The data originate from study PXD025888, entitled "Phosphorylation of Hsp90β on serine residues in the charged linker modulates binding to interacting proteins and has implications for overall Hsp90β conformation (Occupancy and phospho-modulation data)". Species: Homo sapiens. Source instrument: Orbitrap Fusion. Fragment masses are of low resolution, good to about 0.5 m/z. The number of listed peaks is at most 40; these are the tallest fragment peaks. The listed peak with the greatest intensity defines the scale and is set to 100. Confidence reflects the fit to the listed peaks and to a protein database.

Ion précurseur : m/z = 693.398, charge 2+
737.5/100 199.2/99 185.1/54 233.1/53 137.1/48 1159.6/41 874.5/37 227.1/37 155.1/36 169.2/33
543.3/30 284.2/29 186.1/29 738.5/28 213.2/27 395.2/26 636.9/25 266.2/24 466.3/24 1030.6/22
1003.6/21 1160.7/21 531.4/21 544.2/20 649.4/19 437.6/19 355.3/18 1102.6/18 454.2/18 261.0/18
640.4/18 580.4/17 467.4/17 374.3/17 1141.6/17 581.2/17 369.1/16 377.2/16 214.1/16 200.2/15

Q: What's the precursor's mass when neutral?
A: 1384.781 Da, which is the difference m/z − 1.00728 multiplied by 2.

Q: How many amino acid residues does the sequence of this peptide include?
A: Number of residues: 13.

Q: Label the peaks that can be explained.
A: {"y1": 155.1, "y2": 284.2, "y6": 640.4, "y7": 737.5, "y8": 874.5, "y10": 1030.6, "y11": 1159.6, "y11++": 580.4, "y12++": 636.9, "b2": 227.1, "b6": 649.4, "b10": 1003.6, "b11": 1102.6, "y1-H2O": 137.1, "y2-H2O": 266.2, "y11-H2O": 1141.6, "b4-H2O": 395.2, "a2": 199.2, "y7 isotope": 738.5, "y11 isotope": 1160.7}

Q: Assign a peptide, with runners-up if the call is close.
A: LIEGVHPGSLVEK[Label:13C(6)15N(2)]
Confidence: secure, 99%
Close rivals: none close

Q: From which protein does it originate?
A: Stromal interaction molecule 1 (STIM1, Q13586), residues 559 to 571.

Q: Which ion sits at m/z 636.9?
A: m/z 636.9 is y12++: the last 12 residues (IEGVHPGSLVEK), charge 2+.

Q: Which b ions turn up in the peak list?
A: b2, b6, b10 and b11.